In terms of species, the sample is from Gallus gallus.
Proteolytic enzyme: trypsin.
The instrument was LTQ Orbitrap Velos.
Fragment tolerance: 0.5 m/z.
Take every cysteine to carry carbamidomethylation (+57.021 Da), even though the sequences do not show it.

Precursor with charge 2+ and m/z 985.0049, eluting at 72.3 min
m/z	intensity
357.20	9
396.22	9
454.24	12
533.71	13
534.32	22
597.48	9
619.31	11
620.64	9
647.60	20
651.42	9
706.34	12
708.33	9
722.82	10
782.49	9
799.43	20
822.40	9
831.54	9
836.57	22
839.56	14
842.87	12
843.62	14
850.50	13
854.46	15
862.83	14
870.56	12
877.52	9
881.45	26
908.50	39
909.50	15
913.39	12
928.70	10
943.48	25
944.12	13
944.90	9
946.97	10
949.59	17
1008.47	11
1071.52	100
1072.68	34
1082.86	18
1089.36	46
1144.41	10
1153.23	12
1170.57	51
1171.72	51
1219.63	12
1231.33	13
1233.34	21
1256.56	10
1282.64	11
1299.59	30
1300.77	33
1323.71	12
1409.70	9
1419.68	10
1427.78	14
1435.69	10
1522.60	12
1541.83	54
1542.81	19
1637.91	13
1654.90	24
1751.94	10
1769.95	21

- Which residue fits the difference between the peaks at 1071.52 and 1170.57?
  The separation is 99.05, consistent with valine (V) at residue mass 99.07.

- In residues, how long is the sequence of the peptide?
  18 amino acid residues.

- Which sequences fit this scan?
  AKDINQEVYNFLSTAGAK (99%)

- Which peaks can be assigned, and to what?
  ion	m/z
y6	534.32
b7-NH3	782.49
b7	799.43
a8	870.56
b8-NH3	881.45
y9	908.50
y9 iso1	909.50
y17++	949.59
y10	1071.52
y10 iso1	1072.68
y11	1170.57
y12-NH3	1282.64
y12	1299.59
y13-H2O	1409.70
y13	1427.78
b12	1435.69
y14	1541.83
y14 iso1	1542.81
y15	1654.90
b16	1751.94
y16	1769.95

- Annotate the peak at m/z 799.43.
  Ion: b7. m/z: 799.43. Corresponds to the first 7 residues (AKDINQE), charge 1+.